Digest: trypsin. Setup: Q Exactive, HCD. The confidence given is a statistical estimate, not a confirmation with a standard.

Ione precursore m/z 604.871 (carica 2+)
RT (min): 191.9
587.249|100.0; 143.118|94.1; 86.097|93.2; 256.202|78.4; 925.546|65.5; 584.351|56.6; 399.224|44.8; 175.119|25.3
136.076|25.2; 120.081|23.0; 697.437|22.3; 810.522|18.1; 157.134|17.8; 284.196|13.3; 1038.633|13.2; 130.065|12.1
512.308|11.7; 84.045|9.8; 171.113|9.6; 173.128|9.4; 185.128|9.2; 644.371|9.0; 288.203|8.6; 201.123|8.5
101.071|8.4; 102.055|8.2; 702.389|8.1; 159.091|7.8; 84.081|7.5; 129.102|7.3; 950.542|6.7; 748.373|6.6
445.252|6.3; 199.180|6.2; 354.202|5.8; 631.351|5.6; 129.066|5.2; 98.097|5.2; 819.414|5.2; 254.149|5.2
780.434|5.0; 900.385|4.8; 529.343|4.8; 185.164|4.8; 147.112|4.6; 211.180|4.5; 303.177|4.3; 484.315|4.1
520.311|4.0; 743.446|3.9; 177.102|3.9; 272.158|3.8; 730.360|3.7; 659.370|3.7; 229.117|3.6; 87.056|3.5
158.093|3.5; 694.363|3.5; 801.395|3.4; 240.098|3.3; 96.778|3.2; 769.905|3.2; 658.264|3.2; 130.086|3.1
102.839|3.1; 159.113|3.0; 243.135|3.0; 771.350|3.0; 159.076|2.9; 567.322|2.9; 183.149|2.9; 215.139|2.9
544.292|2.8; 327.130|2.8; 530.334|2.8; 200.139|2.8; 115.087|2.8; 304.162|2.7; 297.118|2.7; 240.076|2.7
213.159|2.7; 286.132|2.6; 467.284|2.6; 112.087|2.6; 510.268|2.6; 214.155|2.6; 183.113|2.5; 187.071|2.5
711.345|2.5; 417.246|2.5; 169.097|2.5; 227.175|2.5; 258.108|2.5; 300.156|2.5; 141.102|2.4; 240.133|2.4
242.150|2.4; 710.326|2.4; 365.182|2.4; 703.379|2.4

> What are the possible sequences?
(+57.02)-LLDILPALQR - 85% or something else - 15%

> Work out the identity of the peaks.
y1 175.119
y2 303.177
y5 584.351
y6 697.437
y7 810.522
y8 925.546
y9 1038.633
b1 171.113
b2 284.196
b3 399.224
b4 512.308
y1-NH3 158.093
y5-NH3 567.322
a1 143.118
a2 256.202
a4 484.315
PA-CO internal 141.102
AL-CO internal 157.134
PA internal 169.097
AL internal 185.128
IL-CO internal 199.180
LD-CO internal 201.123
LQ-CO internal 214.155
IL internal 227.175
LD internal 229.117
LQ internal 242.150
immonium Q-NH3 84.045
immonium L/I 86.097
immonium Q 101.071
immonium R-NH3 112.087

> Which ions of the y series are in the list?
y1, y2, y5, y6, y7, y8 and y9.

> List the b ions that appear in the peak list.
b1, b2, b3 and b4.